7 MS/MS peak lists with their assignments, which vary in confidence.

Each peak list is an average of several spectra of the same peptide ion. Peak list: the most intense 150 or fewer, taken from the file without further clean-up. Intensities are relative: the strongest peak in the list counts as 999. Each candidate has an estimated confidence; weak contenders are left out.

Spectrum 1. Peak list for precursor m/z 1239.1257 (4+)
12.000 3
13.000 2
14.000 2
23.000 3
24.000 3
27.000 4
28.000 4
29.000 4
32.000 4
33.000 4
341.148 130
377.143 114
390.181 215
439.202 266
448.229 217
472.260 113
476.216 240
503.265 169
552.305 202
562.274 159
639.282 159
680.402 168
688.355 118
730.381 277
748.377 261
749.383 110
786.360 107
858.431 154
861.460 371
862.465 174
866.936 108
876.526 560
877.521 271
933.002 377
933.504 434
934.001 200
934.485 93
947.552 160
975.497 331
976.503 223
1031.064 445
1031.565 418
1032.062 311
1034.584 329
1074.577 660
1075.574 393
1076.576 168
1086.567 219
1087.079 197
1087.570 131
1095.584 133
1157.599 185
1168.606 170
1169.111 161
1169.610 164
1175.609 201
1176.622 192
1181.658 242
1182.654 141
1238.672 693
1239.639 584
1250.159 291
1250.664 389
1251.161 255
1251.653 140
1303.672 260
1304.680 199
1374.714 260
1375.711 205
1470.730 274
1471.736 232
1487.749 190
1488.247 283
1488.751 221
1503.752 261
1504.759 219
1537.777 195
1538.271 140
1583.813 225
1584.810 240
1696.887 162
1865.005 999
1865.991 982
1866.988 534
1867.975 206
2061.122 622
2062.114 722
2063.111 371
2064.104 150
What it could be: {"GGHPVNSVLNVTQAEQTFVFDN[+0.9840]VYFQPVPALLC[+57.0215]EFSAPVKLEYK": 0.99}
Annotation:
- 1865.005: y16
- 1865.991: y16 13C
- 2062.114: y18 13C
- 1074.577: b11
- 2061.122: y18
- 876.526: y7
- 1866.988: y16 13C2
- 1031.064: y18²⁺
- 933.504: y16²⁺ 13C
- 1031.565: y18²⁺ 13C
- 1075.574: b11 13C
- 1250.664: y21²⁺ 13C
- 933.002: y16²⁺
- 861.460: b9
- 2063.111: y18 13C2
- 975.497: b10
- 1034.584: y9
- 1032.062: y18²⁺ 13C2
- 1250.159: y21²⁺
- 730.381: y19³⁺
- 1470.730: y12
- 877.521: y7 13C
- 439.202: YFQ internal
- 1503.752: b15
- 748.377: b8
- 1303.672: b13
- 1374.714: b14
- 1251.161: y21²⁺ 13C2
- 1181.658: y10
- 1584.810: b29-H2O²⁺
- 1471.736: y12 13C
- 1583.813: y13
- 976.503: b10 13C
- 1504.759: b15 13C
- 1086.567: y19-NH3²⁺
- 448.229: b5
- 1867.975: y16 13C3
- 1375.711: b14 13C
- 552.305: y4
- 1175.609: b12
- 934.001: y16²⁺ 13C2
- 1304.680: b13 13C
- 1087.079: y19-NH3²⁺ 13C
- 1537.777: y26²⁺
- 1176.622: b12 13C
- 1157.599: b12-H2O
- 862.465: b9 13C
- 1168.606: y20²⁺
- 680.402: y5
- 1076.576: b11 13C2
- 1169.610: y20²⁺ 13C2
- 1696.887: y14
- 1169.111: y20²⁺ 13C
- 947.552: y8
- 562.274: b6
- 858.431: b17-NH3²⁺
- 2064.104: y18 13C3
- 1182.654: y10 13C
- 1538.271: y26²⁺ 13C
- 1251.653: y21²⁺ 13C3
- 1087.570: y19-NH3²⁺ 13C2
- 472.260: FQPV internal
- 749.383: b8 13C
- 866.936: b17²⁺

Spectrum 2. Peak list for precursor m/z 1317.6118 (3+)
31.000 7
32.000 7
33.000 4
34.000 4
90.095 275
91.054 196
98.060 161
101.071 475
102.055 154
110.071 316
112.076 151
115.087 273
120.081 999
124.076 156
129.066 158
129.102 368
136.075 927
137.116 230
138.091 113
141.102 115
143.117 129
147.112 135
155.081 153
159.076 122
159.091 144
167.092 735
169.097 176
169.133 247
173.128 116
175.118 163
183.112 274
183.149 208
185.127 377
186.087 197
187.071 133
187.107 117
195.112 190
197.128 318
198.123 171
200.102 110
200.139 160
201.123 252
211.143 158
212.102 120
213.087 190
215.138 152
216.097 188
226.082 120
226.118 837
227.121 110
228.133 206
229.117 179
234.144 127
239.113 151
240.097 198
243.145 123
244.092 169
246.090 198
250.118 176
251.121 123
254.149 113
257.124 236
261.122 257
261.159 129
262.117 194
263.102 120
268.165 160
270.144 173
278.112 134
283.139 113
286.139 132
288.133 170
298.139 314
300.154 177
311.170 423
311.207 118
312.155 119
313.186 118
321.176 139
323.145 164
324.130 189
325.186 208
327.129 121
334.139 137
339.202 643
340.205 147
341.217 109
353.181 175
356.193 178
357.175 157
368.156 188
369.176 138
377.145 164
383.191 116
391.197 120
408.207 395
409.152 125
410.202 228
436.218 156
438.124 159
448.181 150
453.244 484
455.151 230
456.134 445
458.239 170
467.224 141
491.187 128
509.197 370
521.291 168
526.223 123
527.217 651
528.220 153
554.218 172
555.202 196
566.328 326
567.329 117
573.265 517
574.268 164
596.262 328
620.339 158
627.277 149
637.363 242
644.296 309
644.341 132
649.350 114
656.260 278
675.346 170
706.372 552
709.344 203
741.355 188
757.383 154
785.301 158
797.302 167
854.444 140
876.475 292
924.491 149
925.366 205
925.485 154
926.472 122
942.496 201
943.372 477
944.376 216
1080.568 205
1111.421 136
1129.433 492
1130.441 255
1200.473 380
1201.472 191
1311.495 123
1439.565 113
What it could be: {"GEGMTNNGRGALRQN[+0.9840]GDGVGGSITYDYEGFGIGAAVSSSK": 0.30, "GEGMTNN[+0.9840]GRGALRQNGDGVGGSITYDYEGFGIGAAVSSSK": 0.20, "GEGMTN[+0.9840]NGRGALRQNGDGVGGSITYDYEGFGIGAAVSSSK": 0.05}
These differ only in where the modification sits.
Annotation, taking the likeliest candidate:
- 120.081: imm F
- 136.075: imm Y
- 706.372: y8
- 101.071: imm Q
- 408.207: y4
- 129.102: y1-H2O
- 876.475: y10
- 1080.568: y12
- 216.097: a3
- 244.092: b3
- 102.055: imm E
- 321.176: y3
- 147.112: y1
- 187.071: b2
- 234.144: y2
- 159.076: a2
- 226.082: b3-H2O
- 649.350: y7

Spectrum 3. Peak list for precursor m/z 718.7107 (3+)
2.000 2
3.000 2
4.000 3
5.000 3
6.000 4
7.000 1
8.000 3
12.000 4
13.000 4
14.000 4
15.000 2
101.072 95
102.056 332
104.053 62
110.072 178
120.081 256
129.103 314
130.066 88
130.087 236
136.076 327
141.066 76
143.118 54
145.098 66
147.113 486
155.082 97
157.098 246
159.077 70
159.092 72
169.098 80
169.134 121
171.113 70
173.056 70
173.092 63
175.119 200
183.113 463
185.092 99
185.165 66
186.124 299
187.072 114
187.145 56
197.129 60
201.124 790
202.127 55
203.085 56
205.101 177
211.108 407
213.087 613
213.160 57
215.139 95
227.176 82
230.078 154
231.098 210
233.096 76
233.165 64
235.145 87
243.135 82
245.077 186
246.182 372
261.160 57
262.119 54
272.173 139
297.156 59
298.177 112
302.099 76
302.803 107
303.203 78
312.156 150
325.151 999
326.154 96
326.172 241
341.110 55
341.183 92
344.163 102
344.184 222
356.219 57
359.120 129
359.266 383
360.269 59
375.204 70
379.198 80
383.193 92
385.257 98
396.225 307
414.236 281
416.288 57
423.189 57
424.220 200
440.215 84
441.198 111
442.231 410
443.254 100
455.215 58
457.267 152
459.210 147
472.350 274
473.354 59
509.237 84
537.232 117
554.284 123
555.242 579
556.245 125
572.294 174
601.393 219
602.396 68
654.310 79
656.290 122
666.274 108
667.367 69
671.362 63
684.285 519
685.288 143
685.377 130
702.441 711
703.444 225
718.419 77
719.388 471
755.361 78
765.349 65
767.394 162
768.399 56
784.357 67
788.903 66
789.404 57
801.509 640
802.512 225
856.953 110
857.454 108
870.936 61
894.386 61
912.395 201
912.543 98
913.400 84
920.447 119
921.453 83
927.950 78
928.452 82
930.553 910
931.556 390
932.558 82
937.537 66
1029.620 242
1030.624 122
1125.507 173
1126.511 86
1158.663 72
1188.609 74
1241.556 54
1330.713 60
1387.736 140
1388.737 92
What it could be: {"EVNVPDIGGDEVEVTEILVK": 0.99}
Annotation:
- 325.151: b3-H2O
- 930.553: y8
- 201.124: a2
- 702.441: y6
- 801.509: y7
- 213.087: PD internal
- 555.242: PDIGGD internal
- 147.113: y1
- 442.231: b4
- 211.108: b2-H2O
- 931.556: y8 13C
- 359.266: y3
- 246.182: y2
- 102.056: a1
- 129.103: y1-H2O
- 414.236: a4
- 472.350: y4
- 1029.620: y9
- 326.172: PDI internal
- 130.087: y1-NH3
- 703.444: y6 13C
- 802.512: y7 13C
- 344.184: TEI internal
- 601.393: y5
- 231.098: TE internal
- 424.220: b4-H2O
- 245.077: DE internal
- 1125.507: b11
- 767.394: b7
- 230.078: GGD internal
- 457.267: y8-NH3²⁺
- 312.156: VPD internal
- 459.210: EVTE internal
- 1387.736: y13
- 359.120: GGDE internal
- 556.245: PDIGGD internal 13C
- 1030.624: y9 13C
- 169.134: VP-CO internal
- 856.953: y16²⁺
- 857.454: y16²⁺ 13C
- 443.254: VTEI internal
- 185.092: PD-CO internal
- 912.543: y8-H2O
- 326.154: b3-H2O 13C
- 215.139: EI-CO internal
- 383.193: PDIG internal
- 1388.737: y13 13C
- 1126.511: b11 13C
- 440.215: PDIGG internal
- 932.558: y8 13C2
- 227.176: IL internal
- 243.135: EI internal
- 654.310: b6
- 302.099: GDE internal
- 1158.663: y10
- 171.113: IG internal
- 173.056: GD internal
- 602.396: y5 13C
- 185.165: LV-CO internal
- 1330.713: y12
- 197.129: VP internal
- 473.354: y4 13C
- 360.269: y3 13C
- 356.219: EIL internal
- 213.160: LV internal
- 768.399: b7 13C
- 202.127: a2 13C
- 143.118: IG-CO internal

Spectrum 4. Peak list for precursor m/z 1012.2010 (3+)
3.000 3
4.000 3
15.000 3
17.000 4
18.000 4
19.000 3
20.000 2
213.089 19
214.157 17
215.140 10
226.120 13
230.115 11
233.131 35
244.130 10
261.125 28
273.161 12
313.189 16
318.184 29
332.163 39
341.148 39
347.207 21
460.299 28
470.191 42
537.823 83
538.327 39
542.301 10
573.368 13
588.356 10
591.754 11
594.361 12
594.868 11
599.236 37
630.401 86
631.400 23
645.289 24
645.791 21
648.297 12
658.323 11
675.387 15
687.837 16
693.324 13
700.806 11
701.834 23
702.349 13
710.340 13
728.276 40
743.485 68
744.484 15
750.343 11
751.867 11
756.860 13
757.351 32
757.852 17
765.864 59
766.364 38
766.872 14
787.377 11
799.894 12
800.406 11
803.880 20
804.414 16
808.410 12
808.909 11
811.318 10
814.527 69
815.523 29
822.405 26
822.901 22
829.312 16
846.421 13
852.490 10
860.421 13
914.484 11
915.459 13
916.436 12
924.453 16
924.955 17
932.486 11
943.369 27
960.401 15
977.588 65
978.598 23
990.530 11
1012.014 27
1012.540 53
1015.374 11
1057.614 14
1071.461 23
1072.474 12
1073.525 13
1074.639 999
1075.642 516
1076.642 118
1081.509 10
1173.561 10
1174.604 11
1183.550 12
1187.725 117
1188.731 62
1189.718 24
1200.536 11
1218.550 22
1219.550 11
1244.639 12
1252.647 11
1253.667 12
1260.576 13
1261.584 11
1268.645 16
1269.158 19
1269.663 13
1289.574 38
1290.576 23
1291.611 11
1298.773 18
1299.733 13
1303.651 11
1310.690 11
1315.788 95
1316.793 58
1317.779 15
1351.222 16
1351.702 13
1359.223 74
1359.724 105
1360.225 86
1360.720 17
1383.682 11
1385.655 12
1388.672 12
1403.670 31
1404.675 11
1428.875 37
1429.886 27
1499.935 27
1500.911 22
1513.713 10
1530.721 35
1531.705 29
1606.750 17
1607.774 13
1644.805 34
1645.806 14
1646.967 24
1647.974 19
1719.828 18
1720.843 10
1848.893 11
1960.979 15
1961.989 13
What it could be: {"FGIPDQEEETNKFAIQIPYALGIIATR": 0.99}
Annotation:
- 1074.639: y10
- 1075.642: y10 13C
- 1076.642: y10 13C2
- 1187.725: y11
- 1359.724: y24²⁺ 13C
- 1315.788: y12
- 630.401: y6
- 1360.225: y24²⁺ 13C2
- 537.823: y10²⁺
- 1359.223: y24²⁺
- 814.527: y8
- 743.485: y7
- 977.588: y9
- 1188.731: y11 13C
- 1316.793: y12 13C
- 470.191: PDQE internal
- 728.276: PDQEEE internal
- 341.148: PDQ internal
- 538.327: y10²⁺ 13C
- 332.163: PYA internal
- 1428.875: y13
- 599.236: PDQEE internal
- 233.131: PY-CO internal
- 815.523: y8 13C
- 318.184: b3
- 460.299: y4
- 261.125: PY internal
- 1429.886: y13 13C
- 1646.967: y15
- 1189.718: y11 13C2
- 978.598: y9 13C
- 631.400: y6 13C
- 347.207: y3
- 803.880: b14²⁺
- 213.089: PD internal
- 1647.974: y15 13C
- 1719.828: b15
- 1298.773: y12-NH3
- 1360.720: y24²⁺ 13C3
- 1606.750: b14
- 924.955: b16²⁺ 13C
- 313.189: AIQ internal
- 924.453: b16²⁺
- 1317.779: y12 13C2
- 1960.979: b17
- 744.484: y7 13C
- 1057.614: y10-NH3
- 860.421: b15²⁺
- 573.368: y5
- 1961.989: b17 13C
- 915.459: b16-H2O²⁺
- 1607.774: b14 13C
- 594.361: y11²⁺
- 787.377: b7
- 594.868: y11²⁺ 13C
- 658.323: b6
- 1310.690: y23²⁺
- 1720.843: b15 13C

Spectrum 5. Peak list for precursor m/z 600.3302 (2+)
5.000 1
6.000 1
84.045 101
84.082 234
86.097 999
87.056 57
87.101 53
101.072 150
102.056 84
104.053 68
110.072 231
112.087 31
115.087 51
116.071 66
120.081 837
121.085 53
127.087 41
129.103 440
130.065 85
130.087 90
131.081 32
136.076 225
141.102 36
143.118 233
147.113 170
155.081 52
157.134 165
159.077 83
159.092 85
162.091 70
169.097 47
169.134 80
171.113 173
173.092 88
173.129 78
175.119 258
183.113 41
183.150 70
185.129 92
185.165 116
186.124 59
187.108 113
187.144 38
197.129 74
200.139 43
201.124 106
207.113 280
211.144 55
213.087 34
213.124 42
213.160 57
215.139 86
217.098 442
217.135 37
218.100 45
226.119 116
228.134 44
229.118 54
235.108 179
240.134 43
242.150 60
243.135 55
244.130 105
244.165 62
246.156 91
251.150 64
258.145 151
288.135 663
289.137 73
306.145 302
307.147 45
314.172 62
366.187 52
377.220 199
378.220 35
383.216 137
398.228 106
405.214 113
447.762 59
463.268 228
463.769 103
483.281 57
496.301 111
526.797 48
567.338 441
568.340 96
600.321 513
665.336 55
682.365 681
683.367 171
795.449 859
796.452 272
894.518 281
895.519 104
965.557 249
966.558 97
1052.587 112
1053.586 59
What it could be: {"FSAVIDALHAR": 0.99}
Annotation:
- 86.097: imm L/I
- 795.449: y7
- 120.081: imm F
- 682.365: y6
- 288.135: b3-H2O
- 217.098: b2-H2O
- 567.338: y5
- 306.145: b3
- 894.518: y8
- 207.113: a2
- 796.452: y7 13C
- 175.119: y1
- 965.557: y9
- 143.118: AV-CO internal
- 110.072: imm H
- 377.220: a4
- 235.108: b2
- 171.113: AV internal
- 683.367: y6 13C
- 157.134: AL-CO internal
- 258.145: SAV internal
- 383.216: y3
- 185.165: VI-CO internal
- 405.214: b4
- 1052.587: y10
- 496.301: y4
- 398.228: y7²⁺
- 201.124: ID-CO internal
- 895.519: y8 13C
- 966.558: y9 13C
- 568.340: y5 13C
- 185.129: AL internal
- 246.156: y2
- 159.077: SA internal
- 289.137: b3-H2O 13C
- 251.150: LH internal
- 447.762: y8²⁺
- 1053.586: y10 13C
- 213.160: VI internal
- 483.281: y9²⁺
- 665.336: y6-NH3
- 229.118: ID internal
- 87.101: imm L/I 13C
- 121.085: imm F 13C
- 366.187: y3-NH3
- 526.797: y10²⁺
- 218.100: b2-H2O 13C
- 307.147: b3 13C
- 240.134: SAV-H2O internal
- 378.220: a4 13C
- 131.081: SA-CO internal
- 112.087: imm R-NH3

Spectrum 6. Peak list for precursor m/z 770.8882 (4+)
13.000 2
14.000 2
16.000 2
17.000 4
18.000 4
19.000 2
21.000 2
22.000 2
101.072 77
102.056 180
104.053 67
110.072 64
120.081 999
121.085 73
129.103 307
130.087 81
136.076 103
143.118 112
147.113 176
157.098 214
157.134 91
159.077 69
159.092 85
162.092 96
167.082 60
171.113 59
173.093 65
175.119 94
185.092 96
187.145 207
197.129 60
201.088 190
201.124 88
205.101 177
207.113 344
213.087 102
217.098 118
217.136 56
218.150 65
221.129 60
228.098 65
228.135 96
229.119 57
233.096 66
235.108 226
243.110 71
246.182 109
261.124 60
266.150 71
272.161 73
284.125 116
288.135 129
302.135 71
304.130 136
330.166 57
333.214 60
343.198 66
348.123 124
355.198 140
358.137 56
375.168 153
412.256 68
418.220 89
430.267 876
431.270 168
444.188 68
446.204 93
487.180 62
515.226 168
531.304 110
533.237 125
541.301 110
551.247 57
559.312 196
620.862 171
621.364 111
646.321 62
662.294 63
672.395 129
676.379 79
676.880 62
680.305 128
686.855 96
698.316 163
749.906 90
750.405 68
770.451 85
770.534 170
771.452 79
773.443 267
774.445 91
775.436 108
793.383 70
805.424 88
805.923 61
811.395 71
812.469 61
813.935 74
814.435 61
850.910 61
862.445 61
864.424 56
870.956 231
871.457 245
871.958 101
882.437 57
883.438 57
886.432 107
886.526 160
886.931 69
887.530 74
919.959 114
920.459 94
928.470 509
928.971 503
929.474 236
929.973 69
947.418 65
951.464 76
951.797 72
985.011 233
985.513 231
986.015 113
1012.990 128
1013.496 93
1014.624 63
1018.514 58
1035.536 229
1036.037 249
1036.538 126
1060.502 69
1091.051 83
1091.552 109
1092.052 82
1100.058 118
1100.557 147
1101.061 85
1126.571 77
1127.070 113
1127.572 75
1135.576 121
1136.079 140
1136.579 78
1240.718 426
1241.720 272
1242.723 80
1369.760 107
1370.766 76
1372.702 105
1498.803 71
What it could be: {"FSSAFSALAETLDNQEEPEKLTIEPSVK": 0.99}
Annotation:
- 120.081: imm F
- 430.267: y4
- 928.470: y16²⁺
- 928.971: y16²⁺ 13C
- 1240.718: y11
- 207.113: a2
- 129.103: y1-H2O
- 1241.720: y11 13C
- 773.443: y7
- 1036.037: y18²⁺ 13C
- 871.457: y15²⁺ 13C
- 929.474: y16²⁺ 13C2
- 985.011: y17²⁺
- 985.513: y17²⁺ 13C
- 870.956: y15²⁺
- 1035.536: y18²⁺
- 235.108: b2
- 157.098: PS-CO internal
- 559.312: y5
- 201.088: AE internal
- 102.056: imm E
- 147.113: y1
- 620.862: y11²⁺
- 431.270: y4 13C
- 698.316: b7
- 886.526: y8
- 375.168: b4-H2O
- 1100.557: y19²⁺ 13C
- 1136.079: y20²⁺ 13C
- 355.198: PEK internal
- 304.130: b3-H2O
- 672.395: y6
- 680.305: b7-H2O
- 1036.538: y18²⁺ 13C2
- 1135.576: y20²⁺
- 217.098: b2-H2O
- 1100.058: y19²⁺
- 284.125: AET-H2O internal
- 919.959: y16-NH3²⁺
- 986.015: y17²⁺ 13C2
- 1127.070: y20-H2O²⁺ 13C
- 621.364: y11²⁺ 13C
- 541.301: y5-H2O
- 246.182: y2
- 1091.552: y19-H2O²⁺ 13C
- 1369.760: y12
- 871.958: y15²⁺ 13C2
- 185.092: PS internal
- 920.459: y16-NH3²⁺ 13C
- 774.445: y7 13C
- 749.906: y13²⁺
- 201.124: LD-CO internal
- 805.424: y14-NH3²⁺
- 1101.061: y19²⁺ 13C2
- 1091.051: y19-H2O²⁺
- 1092.052: y19-H2O²⁺ 13C2
- 130.087: y1-NH3
- 1242.723: y11 13C2
- 676.379: y12-H2O²⁺
- 1136.579: y20²⁺ 13C2
- 101.072: imm Q
- 1126.571: y20-H2O²⁺
- 1370.766: y12 13C
- 1127.572: y20-H2O²⁺ 13C2
- 887.530: y8 13C
- 813.935: y14²⁺
- 272.161: SAL internal
- 121.085: imm F 13C
- 243.110: NQ internal
- 1498.803: y13
- 302.135: AET internal
- 811.395: b8
- 793.383: b8-H2O
- 929.973: y16²⁺ 13C3
- 159.077: SA internal
- 750.405: y13²⁺ 13C
- 412.256: y4-H2O
- 343.198: SALA internal
- 173.093: AE-CO internal
- 1014.624: y9
- 487.180: DNQE internal
- 676.880: y12-H2O²⁺ 13C
- 862.445: y15-NH3²⁺
- 814.435: y14²⁺ 13C
- 805.923: y14-NH3²⁺ 13C
- 167.082: PS-H2O internal
- 333.214: y3
- 883.438: b9 13C
- 229.119: LD internal
- 882.437: b9
- 330.166: TLD internal
- 358.137: DNQ internal
- 864.424: b9-H2O

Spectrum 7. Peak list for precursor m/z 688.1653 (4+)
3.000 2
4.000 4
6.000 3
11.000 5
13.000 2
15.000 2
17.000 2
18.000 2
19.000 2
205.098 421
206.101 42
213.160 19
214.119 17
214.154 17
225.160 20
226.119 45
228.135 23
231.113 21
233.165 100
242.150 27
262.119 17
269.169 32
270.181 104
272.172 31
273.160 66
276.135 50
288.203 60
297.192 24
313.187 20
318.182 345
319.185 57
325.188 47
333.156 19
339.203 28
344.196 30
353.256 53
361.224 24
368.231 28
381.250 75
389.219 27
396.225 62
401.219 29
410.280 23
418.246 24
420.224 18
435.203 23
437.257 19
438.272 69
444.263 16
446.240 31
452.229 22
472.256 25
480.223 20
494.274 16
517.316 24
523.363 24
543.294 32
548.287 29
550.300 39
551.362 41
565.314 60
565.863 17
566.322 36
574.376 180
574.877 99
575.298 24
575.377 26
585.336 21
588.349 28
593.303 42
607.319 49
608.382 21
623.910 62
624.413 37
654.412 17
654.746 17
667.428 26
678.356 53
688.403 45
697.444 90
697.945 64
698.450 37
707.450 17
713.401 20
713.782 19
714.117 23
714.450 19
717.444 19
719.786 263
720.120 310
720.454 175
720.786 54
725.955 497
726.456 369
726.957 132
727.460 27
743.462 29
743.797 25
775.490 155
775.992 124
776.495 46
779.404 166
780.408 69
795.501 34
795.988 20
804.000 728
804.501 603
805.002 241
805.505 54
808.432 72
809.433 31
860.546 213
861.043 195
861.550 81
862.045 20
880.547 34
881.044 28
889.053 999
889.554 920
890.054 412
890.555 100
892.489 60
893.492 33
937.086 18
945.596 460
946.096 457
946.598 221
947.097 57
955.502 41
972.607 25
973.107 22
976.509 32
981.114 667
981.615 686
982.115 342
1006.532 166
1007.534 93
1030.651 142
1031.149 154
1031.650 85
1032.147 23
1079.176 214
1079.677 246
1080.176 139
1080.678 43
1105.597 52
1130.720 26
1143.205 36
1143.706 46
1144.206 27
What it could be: {"GFLFGAPVALGLGVGFVPVRKPGKLPR": 0.99}
Annotation:
- 889.053: y17²⁺
- 889.554: y17²⁺ 13C
- 804.000: y15²⁺
- 981.615: y19²⁺ 13C
- 981.114: y19²⁺
- 804.501: y15²⁺ 13C
- 725.955: y13²⁺
- 945.596: y18²⁺
- 946.096: y18²⁺ 13C
- 205.098: b2
- 890.054: y17²⁺ 13C2
- 726.456: y13²⁺ 13C
- 318.182: b3
- 982.115: y19²⁺ 13C2
- 720.120: y21³⁺ 13C
- 719.786: y21³⁺
- 1079.677: y21²⁺ 13C
- 805.002: y15²⁺ 13C2
- 946.598: y18²⁺ 13C2
- 1079.176: y21²⁺
- 860.546: y16²⁺
- 861.043: y16²⁺ 13C
- 574.376: y10²⁺
- 720.454: y21³⁺ 13C2
- 775.490: y14²⁺
- 1031.149: y20²⁺ 13C
- 1030.651: y20²⁺
- 1080.176: y21²⁺ 13C2
- 726.957: y13²⁺ 13C2
- 775.992: y14²⁺ 13C
- 270.181: LGV internal
- 890.555: y17²⁺ 13C3
- 574.877: y10²⁺ 13C
- 697.444: y12²⁺
- 1031.650: y20²⁺ 13C2
- 861.550: y16²⁺ 13C2
- 381.250: PVAL internal
- 438.272: PVALG internal
- 697.945: y12²⁺ 13C
- 623.910: y11²⁺
- 565.314: a6
- 947.097: y18²⁺ 13C3
- 319.185: b3 13C
- 805.505: y15²⁺ 13C3
- 720.786: y21³⁺ 13C3
- 276.135: FGA internal
- 325.188: GAPV internal
- 776.495: y14²⁺ 13C2
- 1143.706: y23²⁺ 13C
- 226.119: GAP internal
- 1080.678: y21²⁺ 13C3
- 206.101: b2 13C
- 593.303: b6
- 551.362: PVALGL internal
- 624.413: y11²⁺ 13C
- 698.450: y12²⁺ 13C2
- 1143.205: y23²⁺
- 566.322: a6 13C
- 880.547: y17-NH3²⁺
- 272.172: y2
- 344.196: FVP internal
- 401.219: GFVP internal
- 743.462: y22³⁺
- 339.203: APVA internal
- 881.044: y17-NH3²⁺ 13C
- 368.231: y3-NH3
- 1144.206: y23²⁺ 13C2
- 242.150: ALG internal
- 727.460: y13²⁺ 13C3
- 389.219: LFGA internal
- 667.428: y6
- 1130.720: y10-NH3
- 575.377: y10²⁺ 13C2
- 972.607: y19-NH3²⁺
- 743.797: y22³⁺ 13C
- 575.298: b6-H2O
- 1032.147: y20²⁺ 13C3
- 228.135: GLG internal
- 973.107: y19-NH3²⁺ 13C
- 862.045: y16²⁺ 13C3
- 717.444: y13-NH3²⁺
- 937.086: y18-NH3²⁺
- 654.412: y19³⁺
- 214.119: GVG internal
- 654.746: y19³⁺ 13C
- 565.863: y10-NH3²⁺

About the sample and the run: The biological material was derived from Escherichia coli. The method of fragmentation was HCD.